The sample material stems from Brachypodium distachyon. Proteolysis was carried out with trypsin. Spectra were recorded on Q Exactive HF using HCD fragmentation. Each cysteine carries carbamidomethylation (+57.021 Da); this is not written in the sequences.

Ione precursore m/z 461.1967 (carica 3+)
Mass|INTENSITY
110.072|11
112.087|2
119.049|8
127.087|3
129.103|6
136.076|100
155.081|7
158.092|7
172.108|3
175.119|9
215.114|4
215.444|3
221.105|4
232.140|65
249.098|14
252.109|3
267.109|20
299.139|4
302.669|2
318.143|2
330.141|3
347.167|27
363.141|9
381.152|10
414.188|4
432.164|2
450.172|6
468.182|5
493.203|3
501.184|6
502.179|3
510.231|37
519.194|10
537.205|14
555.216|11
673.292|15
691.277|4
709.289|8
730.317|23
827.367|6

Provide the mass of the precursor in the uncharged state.
1380.568 Da, the result of (m/z minus 1.00728) times 3.

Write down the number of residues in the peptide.
Length: 12 residues.

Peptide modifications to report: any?
No, nothing to report.

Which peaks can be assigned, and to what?
  110.072 imm. H
  112.087 imm. R-NH3
  127.087 internal-PG-CO
  136.076 imm. Y
  155.081 internal-PG
  158.092 y1-NH3
  175.119 y1
  215.114 y2-NH3
  232.140 y2
  249.098 b2-H2O
  252.109 internal-HN
  267.109 b2
  318.143 internal-PGY
  330.141 y3-NH3
  347.167 y3
  363.141 b3-H2O
  381.152 b3
  414.188 y7^2+
  450.172 b4-H2O
  468.182 b4
  493.203 y4-NH3
  510.231 y4
  537.205 b5-H2O
  555.216 b5
  673.292 y5
  691.277 b7-H2O
  709.289 b7
  730.317 y6
  827.367 y7

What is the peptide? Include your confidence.
  EHNSSPGYYDGR: 0.99

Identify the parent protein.
Ribulose bisphosphate carboxylase small subunit, chloroplastic (LOC100840557, I1IIT7), residues 100 to 111 (not unique: other genes encoding it, 1).